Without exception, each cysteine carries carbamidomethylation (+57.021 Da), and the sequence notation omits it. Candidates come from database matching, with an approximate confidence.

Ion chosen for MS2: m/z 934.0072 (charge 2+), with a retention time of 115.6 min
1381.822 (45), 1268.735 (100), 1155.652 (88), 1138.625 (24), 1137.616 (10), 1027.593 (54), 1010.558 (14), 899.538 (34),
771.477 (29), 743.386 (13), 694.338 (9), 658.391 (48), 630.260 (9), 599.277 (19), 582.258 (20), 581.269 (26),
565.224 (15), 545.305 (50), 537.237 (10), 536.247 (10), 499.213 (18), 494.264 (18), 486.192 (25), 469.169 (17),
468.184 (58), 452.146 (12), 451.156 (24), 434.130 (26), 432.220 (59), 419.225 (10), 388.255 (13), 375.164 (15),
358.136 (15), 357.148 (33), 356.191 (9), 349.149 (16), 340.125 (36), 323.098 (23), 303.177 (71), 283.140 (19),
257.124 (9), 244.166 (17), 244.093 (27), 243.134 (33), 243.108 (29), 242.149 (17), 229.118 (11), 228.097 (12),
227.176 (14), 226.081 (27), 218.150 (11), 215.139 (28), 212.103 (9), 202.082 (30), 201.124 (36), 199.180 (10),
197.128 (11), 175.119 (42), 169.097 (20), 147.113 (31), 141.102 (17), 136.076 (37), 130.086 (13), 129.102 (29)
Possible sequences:
- ENNQLLQQQILLEQR [near certain]
PTMs: none | Calculated monoisotopic mass: 1865.9959 Da | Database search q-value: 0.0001 | Protein: Membrane insertase YidC/Oxa/ALB C-terminal domain-containing protein (oxa-1, O02207) | Location: 155-169 | Organism: Caenorhabditis elegans | Stretches of unproven order: E1-N2
Peak annotations:
  175.12 y1
  199.18 int(LL-CO)
  215.14 int(LE-CO)
  226.08 b2-H2O
  227.18 int(LL)
  242.15 int(QL)
  243.11 int(NQ)
  243.13 int(LE)
  244.09 b2
  257.12 int(QQ)
  303.18 y2
  340.13 b3-H2O
  356.19 int(NQL)
  358.14 b3
  432.22 y3
  468.18 b4-H2O
  469.17 b4-NH3
  486.19 b4
  545.31 y4
  581.27 b5-H2O
  582.26 b5-NH3
  599.28 b5
  658.39 y5
  771.48 y6
  899.54 y7
  1010.56 y8-NH3
  1027.59 y8
  1138.63 y9-NH3
  1155.65 y9
  1268.74 y10
  1381.82 y11

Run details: Species in the dataset: Caenorhabditis elegans and Homo sapiens. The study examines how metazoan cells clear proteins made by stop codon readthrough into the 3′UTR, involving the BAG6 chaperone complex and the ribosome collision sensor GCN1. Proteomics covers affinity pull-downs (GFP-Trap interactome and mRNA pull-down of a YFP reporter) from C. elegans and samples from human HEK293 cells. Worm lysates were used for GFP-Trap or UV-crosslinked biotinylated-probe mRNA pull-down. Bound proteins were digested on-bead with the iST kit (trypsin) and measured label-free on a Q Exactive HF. Peptides were generated by digestion with trypsin. Acquisition details: instrument Q Exactive HF, fragmentation HCD.